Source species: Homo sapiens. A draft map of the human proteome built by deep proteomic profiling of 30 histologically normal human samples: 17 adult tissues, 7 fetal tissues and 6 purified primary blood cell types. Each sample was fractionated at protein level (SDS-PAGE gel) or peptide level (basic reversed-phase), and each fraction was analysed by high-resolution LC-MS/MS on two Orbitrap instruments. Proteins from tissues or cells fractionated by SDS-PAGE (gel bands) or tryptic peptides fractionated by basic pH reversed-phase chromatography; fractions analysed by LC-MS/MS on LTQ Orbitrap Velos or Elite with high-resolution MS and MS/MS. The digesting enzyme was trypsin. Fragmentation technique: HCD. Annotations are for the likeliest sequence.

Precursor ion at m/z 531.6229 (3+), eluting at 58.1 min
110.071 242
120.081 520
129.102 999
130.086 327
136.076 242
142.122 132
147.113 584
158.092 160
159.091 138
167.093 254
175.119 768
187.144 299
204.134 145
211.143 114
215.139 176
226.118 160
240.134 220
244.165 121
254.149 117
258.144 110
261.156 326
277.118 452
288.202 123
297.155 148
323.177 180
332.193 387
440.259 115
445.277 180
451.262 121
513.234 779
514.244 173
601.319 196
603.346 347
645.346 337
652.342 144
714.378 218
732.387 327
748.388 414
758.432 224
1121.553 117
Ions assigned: 147.113 y1 | 261.156 y2 | 332.193 y3 | 445.277 y4 | 603.346 y6 | 732.387 y7 | 215.139 b2 | 601.319 b5 | 748.388 b6 | 129.102 y1-H2O | 130.086 y1-NH3 | 714.378 y7-H2O | 187.144 a2 | 120.081 F immonium
Peptide call: LTEKEFIEGTLANK
ID confidence: very strong
Alternatives: nothing close
Modifications: none
Mass error: +0.7 ppm
Bond coverage: 9 of 13
Stretches of unproven order: L1-T2, E3-E5, G9-T10